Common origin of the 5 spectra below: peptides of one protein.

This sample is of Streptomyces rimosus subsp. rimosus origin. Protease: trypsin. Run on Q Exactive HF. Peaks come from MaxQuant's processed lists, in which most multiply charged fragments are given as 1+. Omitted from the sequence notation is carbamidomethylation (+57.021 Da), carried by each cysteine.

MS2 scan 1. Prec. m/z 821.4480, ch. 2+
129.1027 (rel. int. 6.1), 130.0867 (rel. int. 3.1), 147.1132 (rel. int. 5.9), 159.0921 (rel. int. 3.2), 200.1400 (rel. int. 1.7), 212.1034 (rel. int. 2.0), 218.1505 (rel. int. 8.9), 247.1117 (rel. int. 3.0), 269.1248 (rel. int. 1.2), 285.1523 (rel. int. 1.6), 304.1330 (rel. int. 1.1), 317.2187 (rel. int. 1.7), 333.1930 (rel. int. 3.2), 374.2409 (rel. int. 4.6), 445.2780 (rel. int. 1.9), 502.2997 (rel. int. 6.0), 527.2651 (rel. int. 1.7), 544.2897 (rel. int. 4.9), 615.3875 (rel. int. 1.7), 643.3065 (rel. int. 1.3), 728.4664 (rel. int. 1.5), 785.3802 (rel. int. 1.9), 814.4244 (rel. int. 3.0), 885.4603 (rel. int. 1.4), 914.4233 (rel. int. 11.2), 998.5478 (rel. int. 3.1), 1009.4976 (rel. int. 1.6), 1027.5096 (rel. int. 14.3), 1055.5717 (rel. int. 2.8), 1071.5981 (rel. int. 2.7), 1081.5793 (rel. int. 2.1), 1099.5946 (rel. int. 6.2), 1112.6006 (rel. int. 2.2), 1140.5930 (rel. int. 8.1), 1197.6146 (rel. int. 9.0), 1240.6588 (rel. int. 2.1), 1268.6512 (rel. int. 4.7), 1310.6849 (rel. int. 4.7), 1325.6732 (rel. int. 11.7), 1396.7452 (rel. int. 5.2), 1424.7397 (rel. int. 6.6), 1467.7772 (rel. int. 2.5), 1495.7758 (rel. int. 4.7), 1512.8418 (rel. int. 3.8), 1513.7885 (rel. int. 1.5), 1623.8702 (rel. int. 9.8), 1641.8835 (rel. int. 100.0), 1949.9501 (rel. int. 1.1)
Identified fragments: 147.1132 y1 +K | 218.1505 y2 +A | 317.2187 y3 +V | 374.2409 y4 +G | 445.2780 y5 +A | 502.2997 y6 +G | 615.3875 y7 +L | 728.4664 y8 +L | 1512.8418 y15 | 643.3065 b5 | 785.3802 b7 +AA | 914.4233 b8 +E | 1027.5096 b9 +L | 1140.5930 b10 +L | 1197.6146 b11 +G | 1268.6512 b12 +A | 1325.6732 b13 +G | 1424.7397 b14 +V | 1495.7758 b15 +A | 129.1027 y1-H2O | 130.0867 y1-NH3 | 200.1400 y2-H2O | 269.1248 b2-NH3 | 1009.4976 b9-H2O | 1112.6006 a10 | 1240.6588 a12 | 1396.7452 a14 | 1467.7772 a15 | 1641.8835 precursor
ID: ERVEEAAELLGAGVAK (highly likely)

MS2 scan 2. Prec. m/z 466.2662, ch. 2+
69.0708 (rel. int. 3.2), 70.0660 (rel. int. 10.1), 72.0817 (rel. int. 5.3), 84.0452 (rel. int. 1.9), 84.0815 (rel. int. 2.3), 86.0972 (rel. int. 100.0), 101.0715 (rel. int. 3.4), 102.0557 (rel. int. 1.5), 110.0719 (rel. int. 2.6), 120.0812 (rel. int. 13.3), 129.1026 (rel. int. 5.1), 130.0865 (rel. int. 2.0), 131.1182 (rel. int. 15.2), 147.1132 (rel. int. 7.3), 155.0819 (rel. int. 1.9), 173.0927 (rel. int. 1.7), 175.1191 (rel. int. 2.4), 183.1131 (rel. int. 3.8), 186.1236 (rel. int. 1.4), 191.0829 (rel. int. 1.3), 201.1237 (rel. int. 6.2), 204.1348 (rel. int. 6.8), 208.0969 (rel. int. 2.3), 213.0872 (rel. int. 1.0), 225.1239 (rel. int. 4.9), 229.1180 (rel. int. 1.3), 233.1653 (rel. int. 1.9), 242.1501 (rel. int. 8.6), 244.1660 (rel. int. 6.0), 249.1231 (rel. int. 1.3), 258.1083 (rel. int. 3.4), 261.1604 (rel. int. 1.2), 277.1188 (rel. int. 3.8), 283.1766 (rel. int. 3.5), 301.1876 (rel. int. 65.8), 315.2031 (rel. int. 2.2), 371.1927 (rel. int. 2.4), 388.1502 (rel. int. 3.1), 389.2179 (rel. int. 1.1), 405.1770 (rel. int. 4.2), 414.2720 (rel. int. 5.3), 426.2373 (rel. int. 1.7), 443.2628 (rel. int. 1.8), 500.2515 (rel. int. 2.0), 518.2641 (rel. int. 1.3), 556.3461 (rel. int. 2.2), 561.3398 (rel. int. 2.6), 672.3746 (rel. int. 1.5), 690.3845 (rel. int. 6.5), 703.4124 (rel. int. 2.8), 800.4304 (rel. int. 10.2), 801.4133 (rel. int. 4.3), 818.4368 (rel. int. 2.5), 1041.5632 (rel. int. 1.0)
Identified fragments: 147.1132 y1 +K | 204.1348 y2 +G | 301.1876 y3 +P | 414.2720 y4 +L | 561.3398 y5 +F | 690.3845 y6 +E | 818.4368 y7 +Q | 242.1501 b2 +IQ | 371.1927 b3 +E | 518.2641 b4 +F | 129.1026 y1-H2O | 130.0865 y1-NH3 | 186.1236 y2-H2O | 283.1766 y3-H2O | 672.3746 y6-H2O | 800.4304 y7-H2O | 801.4133 y7-NH3 | 225.1239 b2-NH3 | 500.2515 b4-H2O | 155.0819 internal PG | 233.1653 internal FL-CO | 249.1231 internal EF-CO | 258.1083 internal QE | 261.1604 internal FL | 277.1188 internal EF | 405.1770 internal QEF | 70.0660 immonium P | 84.0452 immonium E-H2O | 84.0815 immonium K-NH3 | 86.0972 immonium L/I | 101.0715 immonium Q | 102.0557 immonium E | 120.0812 immonium F
ID: IQEFLPGK (almost certain)

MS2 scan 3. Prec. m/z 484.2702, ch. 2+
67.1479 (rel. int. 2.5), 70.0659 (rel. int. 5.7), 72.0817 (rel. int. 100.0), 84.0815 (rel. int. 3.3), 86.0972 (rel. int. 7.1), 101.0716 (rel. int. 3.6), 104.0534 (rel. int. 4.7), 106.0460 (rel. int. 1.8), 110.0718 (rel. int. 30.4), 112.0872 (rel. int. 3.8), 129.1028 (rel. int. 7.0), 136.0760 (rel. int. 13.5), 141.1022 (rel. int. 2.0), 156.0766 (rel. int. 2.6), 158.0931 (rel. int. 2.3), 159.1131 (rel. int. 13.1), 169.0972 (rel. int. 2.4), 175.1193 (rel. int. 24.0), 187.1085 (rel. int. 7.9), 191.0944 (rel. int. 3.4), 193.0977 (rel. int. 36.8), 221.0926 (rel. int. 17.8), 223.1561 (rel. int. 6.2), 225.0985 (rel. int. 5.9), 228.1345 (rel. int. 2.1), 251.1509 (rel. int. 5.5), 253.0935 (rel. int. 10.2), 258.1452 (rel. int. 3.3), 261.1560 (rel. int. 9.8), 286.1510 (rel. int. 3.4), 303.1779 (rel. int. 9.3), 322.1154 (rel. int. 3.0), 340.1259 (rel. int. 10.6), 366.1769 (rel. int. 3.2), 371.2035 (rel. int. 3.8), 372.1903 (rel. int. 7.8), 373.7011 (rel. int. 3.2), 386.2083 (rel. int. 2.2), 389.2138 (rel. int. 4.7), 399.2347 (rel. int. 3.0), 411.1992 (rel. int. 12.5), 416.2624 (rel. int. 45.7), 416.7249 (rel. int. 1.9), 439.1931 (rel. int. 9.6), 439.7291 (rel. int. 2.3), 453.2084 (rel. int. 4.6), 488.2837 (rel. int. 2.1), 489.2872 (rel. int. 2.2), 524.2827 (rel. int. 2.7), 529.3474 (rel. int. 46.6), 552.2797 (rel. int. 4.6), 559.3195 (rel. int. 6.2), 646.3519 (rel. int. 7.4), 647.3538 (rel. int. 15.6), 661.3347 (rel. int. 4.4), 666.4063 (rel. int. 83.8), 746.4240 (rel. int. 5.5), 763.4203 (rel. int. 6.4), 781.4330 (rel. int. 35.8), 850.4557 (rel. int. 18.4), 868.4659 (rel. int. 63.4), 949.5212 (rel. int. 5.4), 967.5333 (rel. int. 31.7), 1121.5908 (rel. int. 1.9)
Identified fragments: 175.1193 y1 +R | 303.1779 y2 +Q | 416.2624 y3 +L | 529.3474 y4 +I | 666.4063 y5 +H | 781.4330 y6 +D | 868.4659 y7 +S | 187.1085 b2 +VS | 439.1931 b4 +DH | 552.2797 b5 +I | 158.0931 y1-NH3 | 286.1510 y2-NH3 | 399.2347 y3-NH3 | 763.4203 y6-H2O | 850.4557 y7-H2O | 169.0972 b2-H2O | 647.3538 b6-H2O | 159.1131 a2 | 411.1992 a4 | 524.2827 a5 | 967.5333 precursor | 223.1561 internal HI-CO | 225.0985 internal DH-CO | 251.1509 internal HI | 253.0935 internal DH | 322.1154 internal SDH-H2O | 340.1259 internal SDH | 366.1769 internal DHI | 453.2084 internal SDHI | 72.0817 immonium V | 86.0972 immonium L/I | 101.0716 immonium Q | 110.0718 immonium H | 112.0872 immonium R-NH3
ID: VSDHILQR (almost certain)

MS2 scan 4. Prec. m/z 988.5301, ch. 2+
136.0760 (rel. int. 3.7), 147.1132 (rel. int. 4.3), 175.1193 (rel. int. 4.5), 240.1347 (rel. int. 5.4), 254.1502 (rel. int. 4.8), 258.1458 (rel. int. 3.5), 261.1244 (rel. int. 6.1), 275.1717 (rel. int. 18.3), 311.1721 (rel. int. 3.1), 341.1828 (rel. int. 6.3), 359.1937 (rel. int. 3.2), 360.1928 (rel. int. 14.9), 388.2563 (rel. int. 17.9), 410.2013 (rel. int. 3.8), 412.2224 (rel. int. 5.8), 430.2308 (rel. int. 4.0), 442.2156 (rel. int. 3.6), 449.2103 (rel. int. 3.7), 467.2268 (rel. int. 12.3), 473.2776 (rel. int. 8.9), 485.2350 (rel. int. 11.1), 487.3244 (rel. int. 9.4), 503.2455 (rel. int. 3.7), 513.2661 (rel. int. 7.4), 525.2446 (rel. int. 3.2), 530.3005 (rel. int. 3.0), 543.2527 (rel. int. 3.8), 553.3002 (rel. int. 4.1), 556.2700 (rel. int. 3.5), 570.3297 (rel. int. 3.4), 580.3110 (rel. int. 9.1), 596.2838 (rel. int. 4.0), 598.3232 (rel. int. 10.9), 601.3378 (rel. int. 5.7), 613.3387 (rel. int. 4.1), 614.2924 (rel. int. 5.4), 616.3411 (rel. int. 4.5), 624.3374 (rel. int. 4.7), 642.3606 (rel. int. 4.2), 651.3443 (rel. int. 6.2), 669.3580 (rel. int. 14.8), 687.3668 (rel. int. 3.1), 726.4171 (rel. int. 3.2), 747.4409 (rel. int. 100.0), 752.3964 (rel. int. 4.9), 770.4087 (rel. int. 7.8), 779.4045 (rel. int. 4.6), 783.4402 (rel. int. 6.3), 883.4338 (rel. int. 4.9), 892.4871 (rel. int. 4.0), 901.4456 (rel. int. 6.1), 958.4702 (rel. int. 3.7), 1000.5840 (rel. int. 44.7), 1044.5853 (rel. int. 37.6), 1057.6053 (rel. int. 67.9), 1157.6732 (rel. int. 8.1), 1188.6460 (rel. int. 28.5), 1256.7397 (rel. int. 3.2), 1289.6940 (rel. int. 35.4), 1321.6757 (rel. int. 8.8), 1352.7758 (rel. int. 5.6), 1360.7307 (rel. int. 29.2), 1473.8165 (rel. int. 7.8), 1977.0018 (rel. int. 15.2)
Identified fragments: 147.1132 y1 +K | 275.1717 y3 +GA | 388.2563 y4 +I | 487.3244 y5 +V | 747.4409 y7 +PY | 1000.5840 y10 +PGV | 1057.6053 y11 +G | 1188.6460 y12 +M | 1289.6940 y13 +T | 1360.7307 y14 +A | 1473.8165 y15 +L | 258.1458 b3 +GSL | 503.2455 b6 +SGT | 687.3668 b8 +LA | 240.1347 b3-H2O | 485.2350 b6-H2O | 598.3232 b7-H2O | 669.3580 b8-H2O | 770.4087 b9-H2O | 901.4456 b10-H2O | 958.4702 b11-H2O | 254.1502 internal PGV | 261.1244 internal PY | 311.1721 internal GPGV | 359.1937 internal LSGT | 360.1928 internal VPY | 473.2776 internal PYVI | 530.3005 internal PYVIG | 601.3378 internal PYVIGA | 613.3387 internal PGVPYV | 136.0760 immonium Y
ID: GSLSGTLATMGPGVPYVIGAK (almost certain)

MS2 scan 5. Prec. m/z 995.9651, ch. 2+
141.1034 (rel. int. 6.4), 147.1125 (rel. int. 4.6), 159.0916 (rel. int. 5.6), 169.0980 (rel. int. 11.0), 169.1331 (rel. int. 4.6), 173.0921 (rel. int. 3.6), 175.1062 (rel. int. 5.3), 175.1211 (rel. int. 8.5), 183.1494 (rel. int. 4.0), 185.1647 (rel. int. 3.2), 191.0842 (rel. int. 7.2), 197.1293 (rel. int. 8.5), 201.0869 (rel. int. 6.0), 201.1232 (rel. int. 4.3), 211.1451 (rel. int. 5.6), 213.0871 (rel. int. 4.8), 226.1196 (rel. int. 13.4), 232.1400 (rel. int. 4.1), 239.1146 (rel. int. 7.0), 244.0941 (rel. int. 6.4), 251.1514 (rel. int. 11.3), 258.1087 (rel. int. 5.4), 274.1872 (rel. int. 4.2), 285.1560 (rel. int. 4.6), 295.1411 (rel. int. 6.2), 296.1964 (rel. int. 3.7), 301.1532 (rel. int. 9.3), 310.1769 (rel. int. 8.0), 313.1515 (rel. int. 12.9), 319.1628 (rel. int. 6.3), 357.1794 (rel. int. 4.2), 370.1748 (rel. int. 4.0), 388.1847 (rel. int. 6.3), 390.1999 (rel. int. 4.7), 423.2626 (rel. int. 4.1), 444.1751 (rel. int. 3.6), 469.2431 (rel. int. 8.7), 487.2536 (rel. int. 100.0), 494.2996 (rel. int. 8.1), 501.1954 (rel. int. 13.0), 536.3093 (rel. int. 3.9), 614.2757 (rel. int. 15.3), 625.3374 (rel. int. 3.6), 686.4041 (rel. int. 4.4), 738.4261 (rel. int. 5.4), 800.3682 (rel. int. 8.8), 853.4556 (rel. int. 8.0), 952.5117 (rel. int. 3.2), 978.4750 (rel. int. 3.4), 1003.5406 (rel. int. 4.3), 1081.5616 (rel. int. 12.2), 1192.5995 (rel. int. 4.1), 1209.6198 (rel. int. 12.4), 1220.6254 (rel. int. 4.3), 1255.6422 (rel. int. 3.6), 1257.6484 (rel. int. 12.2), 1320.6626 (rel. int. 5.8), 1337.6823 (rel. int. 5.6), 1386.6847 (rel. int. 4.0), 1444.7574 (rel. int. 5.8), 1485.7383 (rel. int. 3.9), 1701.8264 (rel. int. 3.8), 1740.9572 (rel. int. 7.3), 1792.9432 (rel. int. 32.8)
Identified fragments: 147.1125 y1 +K | 310.1769 y2 +Y | 423.2626 y3 +L | 494.2996 y4 +A | 625.3374 y5 +M | 738.4261 y6 +L | 853.4556 y7 +D | 952.5117 y8 +V | 1081.5616 y9 +E | 1209.6198 y10 +Q | 1337.6823 y11 +Q | 1701.8264 y15 | 1192.5995 y10-NH3 | 1320.6626 y11-NH3
ID: SAMGGSYQQEVDLMALYK (almost certain)

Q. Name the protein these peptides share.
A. Thiamine pyrophosphate-containing protein YdaP (ydaP, A0ABY3YWH3).

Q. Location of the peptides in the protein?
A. VSDHILQR (5-12), SAMGGSYQQEVDLMALYK (106-123), ERVEEAAELLGAGVAK (224-239), GSLSGTLATMGPGVPYVIGAK (408-428), IQEFLPGK (587-594).

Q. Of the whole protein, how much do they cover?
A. The peptides cover 71 of the 601 residues, i.e. 12%.